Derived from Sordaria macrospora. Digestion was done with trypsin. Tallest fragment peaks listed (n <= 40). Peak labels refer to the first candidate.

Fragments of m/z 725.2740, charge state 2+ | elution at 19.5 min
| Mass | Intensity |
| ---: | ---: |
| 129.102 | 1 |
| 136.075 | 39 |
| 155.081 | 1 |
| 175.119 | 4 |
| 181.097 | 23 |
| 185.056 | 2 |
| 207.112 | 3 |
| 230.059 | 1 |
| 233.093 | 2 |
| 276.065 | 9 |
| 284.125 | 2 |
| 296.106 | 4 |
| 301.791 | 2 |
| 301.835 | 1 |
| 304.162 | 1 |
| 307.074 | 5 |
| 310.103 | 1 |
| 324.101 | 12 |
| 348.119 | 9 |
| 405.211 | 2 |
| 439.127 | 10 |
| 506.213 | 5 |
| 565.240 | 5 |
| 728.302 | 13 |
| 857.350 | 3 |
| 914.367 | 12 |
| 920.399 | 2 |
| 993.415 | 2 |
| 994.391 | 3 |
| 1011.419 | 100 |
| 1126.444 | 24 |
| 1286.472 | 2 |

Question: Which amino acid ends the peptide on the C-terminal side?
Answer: The residue is arginine (R).

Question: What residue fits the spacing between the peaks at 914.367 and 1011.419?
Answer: Here the gap is 97.052, a match for proline (P) with its residue mass of 97.053.

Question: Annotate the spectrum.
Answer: y1 +R = 175.119; y2 +E = 304.162; y3 +T = 405.211; y4 +C(cam) = 565.240; y5 +Y = 728.302; y6 +E = 857.350; y7 +G = 914.367; y8 +P = 1011.419; y8^2+ = 506.213; y9 +D = 1126.444; y10 +C(cam) = 1286.472; b2 +YC(cam) = 324.101; b3 +D = 439.127; y8-18 = 993.415; y8-17 = 994.391; a2 = 296.106; int. PG = 155.081; int. C(cam)D = 276.065; int. PGE = 284.125; Imm-Y = 136.075

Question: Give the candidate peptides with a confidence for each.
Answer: YC(cam)DPGEYC(cam)TER, 0.99